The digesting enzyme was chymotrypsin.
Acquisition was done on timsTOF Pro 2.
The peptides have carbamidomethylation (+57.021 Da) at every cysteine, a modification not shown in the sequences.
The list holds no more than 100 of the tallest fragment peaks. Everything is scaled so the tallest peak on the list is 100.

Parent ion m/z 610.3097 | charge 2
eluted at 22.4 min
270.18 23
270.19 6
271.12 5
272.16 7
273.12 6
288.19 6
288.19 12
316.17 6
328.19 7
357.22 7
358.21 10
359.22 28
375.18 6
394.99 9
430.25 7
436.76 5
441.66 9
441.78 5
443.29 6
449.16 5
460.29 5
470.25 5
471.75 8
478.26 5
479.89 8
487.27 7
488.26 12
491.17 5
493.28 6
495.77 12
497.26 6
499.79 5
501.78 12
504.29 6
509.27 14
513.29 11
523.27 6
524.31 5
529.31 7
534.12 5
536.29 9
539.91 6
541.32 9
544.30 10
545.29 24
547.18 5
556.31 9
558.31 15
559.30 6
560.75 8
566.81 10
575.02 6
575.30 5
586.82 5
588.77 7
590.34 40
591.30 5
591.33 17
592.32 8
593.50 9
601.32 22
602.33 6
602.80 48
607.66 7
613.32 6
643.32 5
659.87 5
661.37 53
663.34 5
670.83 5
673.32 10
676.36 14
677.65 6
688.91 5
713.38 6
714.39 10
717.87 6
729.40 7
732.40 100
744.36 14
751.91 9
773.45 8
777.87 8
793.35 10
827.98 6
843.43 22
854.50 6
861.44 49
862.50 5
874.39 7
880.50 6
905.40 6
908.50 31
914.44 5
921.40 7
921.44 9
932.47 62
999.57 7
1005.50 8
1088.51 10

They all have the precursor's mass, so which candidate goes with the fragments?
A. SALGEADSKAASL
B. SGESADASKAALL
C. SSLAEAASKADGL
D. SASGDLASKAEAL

The answer is C. The b and y ions that match come to 3 for A, 4 for B, 9 for C and 3 for D.

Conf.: confident
What each peak is: internal AASK 358.21, y4 375.18, y11++ 523.27, b6 559.30, y12++ 566.81, y6 590.34, y6 isotope 591.33, precursor-H2O++ 601.32, y7-H2O 643.32, y7 661.37, y8-H2O 714.39, y8 732.40, y9-H2O 843.43, y9 861.44, y10-H2O 914.44, y10 932.47, b12 1088.51